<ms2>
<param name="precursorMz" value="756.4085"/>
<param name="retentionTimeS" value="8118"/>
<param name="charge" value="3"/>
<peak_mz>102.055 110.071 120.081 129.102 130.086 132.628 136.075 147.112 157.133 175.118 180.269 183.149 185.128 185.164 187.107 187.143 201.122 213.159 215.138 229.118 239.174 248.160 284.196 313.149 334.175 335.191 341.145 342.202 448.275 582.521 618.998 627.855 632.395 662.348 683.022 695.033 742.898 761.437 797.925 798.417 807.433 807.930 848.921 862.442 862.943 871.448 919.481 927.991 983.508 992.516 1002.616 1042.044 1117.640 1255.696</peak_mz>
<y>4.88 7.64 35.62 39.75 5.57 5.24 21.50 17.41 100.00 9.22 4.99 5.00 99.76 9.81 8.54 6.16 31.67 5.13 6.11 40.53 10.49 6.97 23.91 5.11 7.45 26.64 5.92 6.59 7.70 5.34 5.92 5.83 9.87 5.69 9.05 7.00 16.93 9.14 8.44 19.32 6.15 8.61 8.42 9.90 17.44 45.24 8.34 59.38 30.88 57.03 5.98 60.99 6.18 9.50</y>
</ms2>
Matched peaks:
102.055: immonium E
110.071: immonium H
129.102: y1-H2O
130.086: y1-NH3
147.112: y1
157.133: a2
185.128: b2
185.164: internal LV-CO
201.122: internal LS
213.159: internal LV
229.118: internal VE
248.160: y2
284.196: b3
335.191: y3
342.202: internal LVE
448.275: y4
632.395: y6
695.033: y18 3+
761.437: y7
797.925: y14-H2O 2+
798.417: y14-NH3 2+
862.442: y15-H2O 2+
862.943: y15-NH3 2+
871.448: y15 2+
919.481: y16-NH3 2+
927.991: y16 2+
983.508: y17-H2O 2+
992.516: y17 2+
1002.616: y9
1042.044: y18 2+
Proposed sequence: ALVELENTEHELKEALLSTK (99%)
Chemical formula: C99H167N25O35; Explained intensity: 78%; Bond coverage: 11 of 19; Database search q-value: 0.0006; Precursor neutral mass: 2266.204 Da

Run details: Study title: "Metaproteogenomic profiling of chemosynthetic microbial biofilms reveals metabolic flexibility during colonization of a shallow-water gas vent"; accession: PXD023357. Sample details: organism: microbial mat metagenome (Epsilon- and Gammaproteobacteria); material: filamentous microbial biofilm; setting: shallow-water marine gas vent, about 3 m depth; extract: total protein, Laemmli buffer and urea, in-gel trypsin digest; method: label-free nanoLC-MS/MS, C18, Q Exactive HF, data-dependent acquisition. Peptides were produced with trypsin as the protease.